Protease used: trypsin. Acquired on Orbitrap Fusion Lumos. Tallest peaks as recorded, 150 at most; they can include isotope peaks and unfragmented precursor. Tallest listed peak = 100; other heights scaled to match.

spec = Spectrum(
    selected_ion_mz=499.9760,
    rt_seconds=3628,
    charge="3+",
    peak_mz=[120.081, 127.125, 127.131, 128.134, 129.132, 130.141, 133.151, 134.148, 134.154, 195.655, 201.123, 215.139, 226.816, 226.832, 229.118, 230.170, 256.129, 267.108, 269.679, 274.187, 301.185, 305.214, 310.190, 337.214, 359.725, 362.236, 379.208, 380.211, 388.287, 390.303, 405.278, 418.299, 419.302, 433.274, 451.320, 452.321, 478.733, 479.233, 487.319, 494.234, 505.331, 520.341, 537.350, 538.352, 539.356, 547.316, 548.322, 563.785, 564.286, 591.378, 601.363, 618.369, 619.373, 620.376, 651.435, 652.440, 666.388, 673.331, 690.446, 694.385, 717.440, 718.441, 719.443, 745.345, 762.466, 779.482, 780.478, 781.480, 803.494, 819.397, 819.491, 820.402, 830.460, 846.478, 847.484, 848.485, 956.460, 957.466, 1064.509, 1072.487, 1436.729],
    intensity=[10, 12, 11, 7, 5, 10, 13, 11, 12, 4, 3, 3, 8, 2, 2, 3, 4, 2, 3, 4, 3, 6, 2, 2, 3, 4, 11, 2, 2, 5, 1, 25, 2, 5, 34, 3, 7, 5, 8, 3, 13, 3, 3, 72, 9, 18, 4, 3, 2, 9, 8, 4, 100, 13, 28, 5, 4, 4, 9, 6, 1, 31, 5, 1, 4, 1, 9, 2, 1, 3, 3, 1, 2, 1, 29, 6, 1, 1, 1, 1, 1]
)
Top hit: (+304.21)-ISNVELSK(+304.21)
Probability: 99%
Could also be: n/a
Calculated monoisotopic mass: 1496.9059 Da | Intensity explained: 78% | Cleavages seen: 7 of 7 | Order taken from the database: none
Annotated peaks:
b3: 619.37
y2: 538.35
y1: 451.32
b4: 718.44
b5: 847.48
y3: 651.44
b1: 418.30
b2: 505.33
reporter: 133.15
b3 M+1: 620.38
reporter: 134.15
reporter: 127.13
reporter: 134.15
reporter: 127.13
reporter: 130.14
y2 M+1: 539.36
a4: 690.45
y4: 780.48
a3: 591.38
b3-H2O: 601.36
b2-H2O: 487.32
reporter: 128.13
tag ion: 305.21
b5 M+1: 848.49
a1: 390.30
y3 M+1: 652.44
reporter: 129.13
b4 M+1: 719.44
y4-H2O: 762.47
a5: 819.49
y1 M+1: 452.32
y2 2+: 269.68
y2-H2O: 520.34
LS internal: 201.12
b5-NH3: 830.46
VE internal: 229.12
b1 M+1: 419.30
y4 M+1: 781.48